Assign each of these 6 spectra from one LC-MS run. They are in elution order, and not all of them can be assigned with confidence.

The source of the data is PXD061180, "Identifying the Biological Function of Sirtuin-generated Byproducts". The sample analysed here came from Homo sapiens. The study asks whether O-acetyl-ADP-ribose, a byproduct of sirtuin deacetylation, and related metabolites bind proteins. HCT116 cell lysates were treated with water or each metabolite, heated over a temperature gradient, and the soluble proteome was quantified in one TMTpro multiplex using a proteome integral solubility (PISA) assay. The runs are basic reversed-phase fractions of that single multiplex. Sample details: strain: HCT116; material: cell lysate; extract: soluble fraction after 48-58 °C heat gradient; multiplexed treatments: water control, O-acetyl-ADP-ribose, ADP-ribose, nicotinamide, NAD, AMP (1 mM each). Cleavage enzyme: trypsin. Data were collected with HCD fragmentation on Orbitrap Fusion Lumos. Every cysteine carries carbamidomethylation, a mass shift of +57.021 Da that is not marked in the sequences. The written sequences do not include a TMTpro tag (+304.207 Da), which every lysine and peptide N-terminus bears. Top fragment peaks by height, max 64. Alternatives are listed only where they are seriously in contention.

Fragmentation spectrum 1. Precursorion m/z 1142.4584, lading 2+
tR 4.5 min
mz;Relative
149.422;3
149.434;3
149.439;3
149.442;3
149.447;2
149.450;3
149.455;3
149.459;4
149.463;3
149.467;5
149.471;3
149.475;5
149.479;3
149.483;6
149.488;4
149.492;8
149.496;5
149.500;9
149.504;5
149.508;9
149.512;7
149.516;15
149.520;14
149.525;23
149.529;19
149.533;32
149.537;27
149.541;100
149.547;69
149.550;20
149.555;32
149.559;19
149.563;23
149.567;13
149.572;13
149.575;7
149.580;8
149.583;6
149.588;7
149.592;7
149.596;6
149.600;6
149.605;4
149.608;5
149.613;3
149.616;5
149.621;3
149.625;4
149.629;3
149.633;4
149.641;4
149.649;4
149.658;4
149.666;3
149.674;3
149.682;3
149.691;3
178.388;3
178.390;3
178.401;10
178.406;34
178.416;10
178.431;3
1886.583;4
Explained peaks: no ion series assigned
Candidate: no confident match

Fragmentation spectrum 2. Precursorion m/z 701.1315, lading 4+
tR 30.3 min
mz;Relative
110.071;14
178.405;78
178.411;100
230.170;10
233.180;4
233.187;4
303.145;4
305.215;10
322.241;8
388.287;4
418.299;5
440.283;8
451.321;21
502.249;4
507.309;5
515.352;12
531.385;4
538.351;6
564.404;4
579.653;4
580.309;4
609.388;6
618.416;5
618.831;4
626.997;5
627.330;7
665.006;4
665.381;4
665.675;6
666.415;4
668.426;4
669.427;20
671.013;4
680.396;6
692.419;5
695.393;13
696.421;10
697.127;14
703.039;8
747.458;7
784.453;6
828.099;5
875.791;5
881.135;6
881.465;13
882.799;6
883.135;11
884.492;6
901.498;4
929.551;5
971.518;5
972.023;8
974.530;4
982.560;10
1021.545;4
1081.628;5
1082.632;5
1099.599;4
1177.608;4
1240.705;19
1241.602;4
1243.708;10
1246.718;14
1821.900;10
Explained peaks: no ion series assigned
Candidate: unassigned

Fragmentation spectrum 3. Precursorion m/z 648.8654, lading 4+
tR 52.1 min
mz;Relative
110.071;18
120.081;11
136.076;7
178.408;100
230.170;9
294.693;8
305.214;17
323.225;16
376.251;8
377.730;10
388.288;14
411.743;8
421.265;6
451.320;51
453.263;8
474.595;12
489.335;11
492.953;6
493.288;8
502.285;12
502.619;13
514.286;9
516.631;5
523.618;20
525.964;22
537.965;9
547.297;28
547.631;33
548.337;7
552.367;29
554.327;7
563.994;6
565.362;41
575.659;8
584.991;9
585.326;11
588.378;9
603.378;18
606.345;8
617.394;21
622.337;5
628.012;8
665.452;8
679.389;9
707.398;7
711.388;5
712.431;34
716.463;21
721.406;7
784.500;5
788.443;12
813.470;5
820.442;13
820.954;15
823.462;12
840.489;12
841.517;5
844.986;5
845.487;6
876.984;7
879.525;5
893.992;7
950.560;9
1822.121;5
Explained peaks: no ion series assigned
Candidate: no peptide assigned

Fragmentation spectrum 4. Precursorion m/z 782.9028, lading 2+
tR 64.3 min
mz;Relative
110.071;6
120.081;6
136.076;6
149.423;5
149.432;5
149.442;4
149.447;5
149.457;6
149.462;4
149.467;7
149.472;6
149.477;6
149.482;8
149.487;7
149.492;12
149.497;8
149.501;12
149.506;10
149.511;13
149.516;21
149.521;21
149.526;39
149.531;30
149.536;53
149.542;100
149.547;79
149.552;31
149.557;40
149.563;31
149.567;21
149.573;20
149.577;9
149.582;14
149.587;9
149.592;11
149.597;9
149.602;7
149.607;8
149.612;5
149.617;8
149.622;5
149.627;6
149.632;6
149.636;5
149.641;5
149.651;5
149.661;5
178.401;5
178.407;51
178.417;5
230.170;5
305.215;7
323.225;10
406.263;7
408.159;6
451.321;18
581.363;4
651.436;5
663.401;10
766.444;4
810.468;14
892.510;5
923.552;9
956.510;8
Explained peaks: no ion series assigned
Candidate: unknown

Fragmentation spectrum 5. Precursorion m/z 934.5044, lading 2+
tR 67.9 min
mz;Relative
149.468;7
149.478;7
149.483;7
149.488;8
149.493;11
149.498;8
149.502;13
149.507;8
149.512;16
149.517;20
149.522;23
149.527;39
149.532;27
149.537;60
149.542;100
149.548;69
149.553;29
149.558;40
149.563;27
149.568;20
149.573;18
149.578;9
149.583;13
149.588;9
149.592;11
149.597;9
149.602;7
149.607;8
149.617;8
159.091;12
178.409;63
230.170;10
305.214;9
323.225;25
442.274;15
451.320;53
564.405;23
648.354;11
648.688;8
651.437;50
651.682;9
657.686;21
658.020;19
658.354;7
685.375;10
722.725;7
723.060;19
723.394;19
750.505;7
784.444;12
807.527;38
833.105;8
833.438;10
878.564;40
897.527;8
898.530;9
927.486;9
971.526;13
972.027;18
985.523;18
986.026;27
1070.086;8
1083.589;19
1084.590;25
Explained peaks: no ion series assigned
Candidate: unknown

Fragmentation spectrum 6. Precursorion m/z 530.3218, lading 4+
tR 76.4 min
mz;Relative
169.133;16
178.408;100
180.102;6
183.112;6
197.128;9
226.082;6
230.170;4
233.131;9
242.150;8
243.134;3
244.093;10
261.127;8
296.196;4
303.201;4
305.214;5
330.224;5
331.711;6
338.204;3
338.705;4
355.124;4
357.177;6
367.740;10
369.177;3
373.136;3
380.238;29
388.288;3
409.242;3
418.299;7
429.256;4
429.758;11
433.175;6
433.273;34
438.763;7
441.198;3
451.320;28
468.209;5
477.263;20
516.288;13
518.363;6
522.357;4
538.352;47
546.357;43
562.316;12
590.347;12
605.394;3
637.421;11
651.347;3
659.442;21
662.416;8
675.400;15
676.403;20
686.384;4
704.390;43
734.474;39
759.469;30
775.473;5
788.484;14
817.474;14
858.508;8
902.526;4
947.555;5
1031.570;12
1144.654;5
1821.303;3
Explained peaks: no ion series assigned
Candidate: unidentified